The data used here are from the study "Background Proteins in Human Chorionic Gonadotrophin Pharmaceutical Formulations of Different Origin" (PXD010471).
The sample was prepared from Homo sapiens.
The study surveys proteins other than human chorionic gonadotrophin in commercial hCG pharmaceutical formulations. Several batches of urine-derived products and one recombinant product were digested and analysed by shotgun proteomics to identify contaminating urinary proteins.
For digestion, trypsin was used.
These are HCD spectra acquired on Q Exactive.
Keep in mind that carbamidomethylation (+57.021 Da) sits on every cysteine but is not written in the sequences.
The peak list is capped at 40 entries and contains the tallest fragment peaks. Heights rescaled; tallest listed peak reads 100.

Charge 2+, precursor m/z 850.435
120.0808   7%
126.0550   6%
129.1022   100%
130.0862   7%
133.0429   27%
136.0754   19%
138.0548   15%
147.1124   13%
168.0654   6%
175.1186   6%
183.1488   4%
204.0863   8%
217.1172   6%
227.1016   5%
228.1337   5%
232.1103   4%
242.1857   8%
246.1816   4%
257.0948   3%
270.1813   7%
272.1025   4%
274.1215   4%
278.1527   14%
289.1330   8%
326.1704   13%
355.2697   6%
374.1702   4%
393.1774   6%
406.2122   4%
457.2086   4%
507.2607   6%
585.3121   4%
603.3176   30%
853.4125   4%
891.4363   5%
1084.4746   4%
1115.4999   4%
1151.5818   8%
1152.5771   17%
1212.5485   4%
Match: IKINFACSYPLDMK
Match confidence: 99%
Not ruled out: n/a
Elemental formula: C77H122N18O21S2
Matched intensity: 63%
Backbone bonds with an ion: 8 of 13
Protein match: Uromodulin (UMOD, P07911)
Taxon: Homo sapiens
Residues the ladder does not order: I1-K2, N4-F5, A6-C7, S8-Y9, P10-L11
Marked peaks: [(120.0808, "imm F"), (129.1022, "y(1)-H2O"), (130.0862, "y(1)-NH3"), (133.0429, "imm C(cam)"), (136.0754, "imm Y"), (147.1124, "y(1)"), (242.1857, "b(2)"), (278.1527, "y(2)"), (326.1704, "internal PLD"), (355.2697, "b(3)"), (393.1774, "y(3)"), (457.2086, "internal PLDM"), (603.3176, "y(5)"), (853.4125, "y(7)"), (1084.4746, "y(9)")]